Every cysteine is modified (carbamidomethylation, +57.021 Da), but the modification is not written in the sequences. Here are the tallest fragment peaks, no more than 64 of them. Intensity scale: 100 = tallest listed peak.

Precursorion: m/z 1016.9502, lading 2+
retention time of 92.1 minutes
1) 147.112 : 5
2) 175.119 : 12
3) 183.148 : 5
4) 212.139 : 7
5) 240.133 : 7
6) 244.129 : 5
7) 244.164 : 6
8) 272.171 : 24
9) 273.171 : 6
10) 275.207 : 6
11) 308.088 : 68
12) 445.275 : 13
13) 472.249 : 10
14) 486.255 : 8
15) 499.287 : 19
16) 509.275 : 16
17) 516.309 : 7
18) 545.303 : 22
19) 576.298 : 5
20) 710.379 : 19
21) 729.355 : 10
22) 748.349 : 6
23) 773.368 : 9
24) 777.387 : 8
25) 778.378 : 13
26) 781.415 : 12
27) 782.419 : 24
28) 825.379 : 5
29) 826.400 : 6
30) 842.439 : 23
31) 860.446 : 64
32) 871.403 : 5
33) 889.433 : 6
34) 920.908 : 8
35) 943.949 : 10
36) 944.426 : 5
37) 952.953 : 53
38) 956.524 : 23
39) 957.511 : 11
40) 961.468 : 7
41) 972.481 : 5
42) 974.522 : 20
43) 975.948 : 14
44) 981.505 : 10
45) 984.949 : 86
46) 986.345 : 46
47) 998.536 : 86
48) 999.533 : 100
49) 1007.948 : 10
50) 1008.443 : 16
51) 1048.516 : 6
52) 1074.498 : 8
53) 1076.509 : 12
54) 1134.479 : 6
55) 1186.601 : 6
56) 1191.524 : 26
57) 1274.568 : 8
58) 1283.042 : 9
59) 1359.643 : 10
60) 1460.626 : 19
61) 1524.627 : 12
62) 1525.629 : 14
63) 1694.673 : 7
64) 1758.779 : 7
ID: LAEQAERYDDM[+15.9949]ADSM[+15.9949]KK (prob. 90%)
Calculated monoisotopic mass: 2031.8878 Da | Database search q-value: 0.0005 | Protein: 14-3-3 protein zeta/delta (ywhaz, B8JLJ3) | Neutral mass: 2031.886 Da
Ion assignments: 984.95 precursor-CH4SO(2+); 1191.52 b10; 1460.63 b13-CH4SO; 1008.44 precursor-NH3(2+); 509.28 y4; 1525.63 b13 iso1; 445.28 y4-CH4SO; 778.38 y7-CH4SO; 1524.63 b13; 1007.95 precursor-H2O(2+); 1274.57 b11-CH4SO; 961.47 b8; 275.21 y2; 147.11 y1

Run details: The biological material was derived from Danio rerio. Conditions of this sample: material: whole brain homogenate. The proteins were cleaved with trypsin. Run on Q Exactive.